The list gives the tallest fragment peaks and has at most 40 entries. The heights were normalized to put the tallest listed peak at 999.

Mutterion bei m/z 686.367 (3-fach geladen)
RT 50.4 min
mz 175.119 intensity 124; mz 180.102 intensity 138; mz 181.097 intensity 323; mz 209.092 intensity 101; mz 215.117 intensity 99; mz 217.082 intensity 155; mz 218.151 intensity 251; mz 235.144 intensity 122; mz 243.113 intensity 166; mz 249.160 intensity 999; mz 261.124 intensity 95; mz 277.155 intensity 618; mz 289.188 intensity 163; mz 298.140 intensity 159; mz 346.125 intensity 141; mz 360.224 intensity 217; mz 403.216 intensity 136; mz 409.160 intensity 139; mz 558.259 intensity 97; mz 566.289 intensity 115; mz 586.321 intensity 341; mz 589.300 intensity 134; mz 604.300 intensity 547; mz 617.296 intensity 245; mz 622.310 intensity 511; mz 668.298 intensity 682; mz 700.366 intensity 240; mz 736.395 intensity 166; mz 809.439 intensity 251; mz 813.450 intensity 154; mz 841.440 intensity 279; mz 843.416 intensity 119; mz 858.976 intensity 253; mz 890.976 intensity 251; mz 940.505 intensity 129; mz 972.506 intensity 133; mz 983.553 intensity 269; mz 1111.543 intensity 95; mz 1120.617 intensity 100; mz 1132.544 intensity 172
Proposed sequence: IYVTK[Carbamidomethyl]M[Oxidation]QHGLINPEAAAK (favoured)
Observed mass: 2056.079 Da
Fragment matches: [(218.151, "y2"), (249.160, "a2"), (277.155, "b2"), (289.188, "y3"), (298.140, "PEA internal"), (360.224, "y4"), (566.289, "b9(2+)"), (586.321, "y6"), (700.366, "y7"), (736.395, "b12(2+)"), (809.439, "y15-64(2+)"), (813.450, "y8"), (841.440, "y15(2+)"), (858.976, "y16-64(2+)"), (890.976, "y16(2+)"), (940.505, "y17-64(2+)"), (972.506, "y17(2+)"), (983.553, "y10"), (1120.617, "y11")]

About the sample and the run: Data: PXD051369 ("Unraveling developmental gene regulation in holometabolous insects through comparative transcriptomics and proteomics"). Organism of origin: Bombyx mori. Sample details: material: whole animal; time: pupa, day 3 post-pupation; stage: pupa. Peptides were generated by digestion with trypsin. The instrument was Orbitrap Exploris 480, and the fragmentation method was HCD.